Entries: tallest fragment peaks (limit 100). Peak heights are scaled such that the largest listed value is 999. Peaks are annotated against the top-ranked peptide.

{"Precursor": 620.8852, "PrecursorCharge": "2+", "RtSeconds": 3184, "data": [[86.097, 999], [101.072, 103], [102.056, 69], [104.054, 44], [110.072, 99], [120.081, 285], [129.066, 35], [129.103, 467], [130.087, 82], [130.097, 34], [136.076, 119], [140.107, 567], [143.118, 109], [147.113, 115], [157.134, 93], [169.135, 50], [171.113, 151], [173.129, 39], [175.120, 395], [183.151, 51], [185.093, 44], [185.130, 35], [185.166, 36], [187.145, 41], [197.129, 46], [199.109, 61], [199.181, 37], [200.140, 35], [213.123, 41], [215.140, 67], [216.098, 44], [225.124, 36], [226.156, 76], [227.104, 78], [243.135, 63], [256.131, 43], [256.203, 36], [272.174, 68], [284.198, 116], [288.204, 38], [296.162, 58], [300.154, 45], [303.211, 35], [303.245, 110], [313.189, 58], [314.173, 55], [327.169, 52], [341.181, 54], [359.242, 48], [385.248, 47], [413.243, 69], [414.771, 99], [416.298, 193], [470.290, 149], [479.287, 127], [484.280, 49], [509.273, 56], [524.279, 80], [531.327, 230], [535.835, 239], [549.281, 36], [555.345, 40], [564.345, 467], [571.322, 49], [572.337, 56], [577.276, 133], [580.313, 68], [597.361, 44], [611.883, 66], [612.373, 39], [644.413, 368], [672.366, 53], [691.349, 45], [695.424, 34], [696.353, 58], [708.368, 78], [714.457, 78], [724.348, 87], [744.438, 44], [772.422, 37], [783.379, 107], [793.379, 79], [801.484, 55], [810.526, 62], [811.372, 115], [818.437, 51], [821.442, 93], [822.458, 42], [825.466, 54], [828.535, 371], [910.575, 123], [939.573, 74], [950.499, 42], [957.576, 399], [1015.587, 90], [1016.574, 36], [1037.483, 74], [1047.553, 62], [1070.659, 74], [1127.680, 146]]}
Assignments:
- 86.10: immonium L/I
- 564.35: y9++
- 957.58: y7+
- 175.12: y1+
- 828.54: y6+
- 644.41: y5+
- 535.84: y8++
- 531.33: y4+
- 416.30: y3+
- 171.11: b2+
- 470.29: y7-H2O++
- 1127.68: y9+
- 479.29: y7++
- 284.20: b3+
- 143.12: a2+
- 414.77: y6++
- 939.57: y7-H2O+
- 1070.66: y8+
- 102.06: immonium E
- 413.24: b4+
- 215.14: int(LE-CO)
- 611.88: p-H2O++
- 243.14: int(LE)
- 810.53: y6-H2O+
- 296.16: int(EK[+56.0262]-H2O)
- 314.17: int(EK[+56.0262])
- 825.47: b7+
- 484.28: int(GLEK[+56.0262])
- 385.25: a4+
- 300.15: int(GLE)
- 597.36: b5+
- 555.35: y9-H2O++
- 612.37: p-NH3++
- 225.12: int(LE-H2O)
- 256.20: a3+
- 303.21: y2+
Peptide call: LGLEK[+56.0262]LDLKR
Match confidence: 90%
Close rivals: nothing close
Mass error: +0.6 ppm
Explained intensity: 52%
Organism: Homo sapiens
Precursor neutral mass: 1239.756 Da
Order taken from the database: none

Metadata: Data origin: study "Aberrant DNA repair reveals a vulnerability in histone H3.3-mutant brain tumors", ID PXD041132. The sample under study is from Homo sapiens. Total extracts run on SDS-PAGE; histone and SNAP-H3.3 bands excised, propionylated, trypsin digested, C8 StageTip cleaned; C18 nanoLC 50-min gradient, Q Exactive HF DDA top10. The sample: strain: U2OS; material: cells (histone gel bands from total extract). Digestion: trypsin. Recorded with HCD fragmentation (instrument: Q Exactive HF).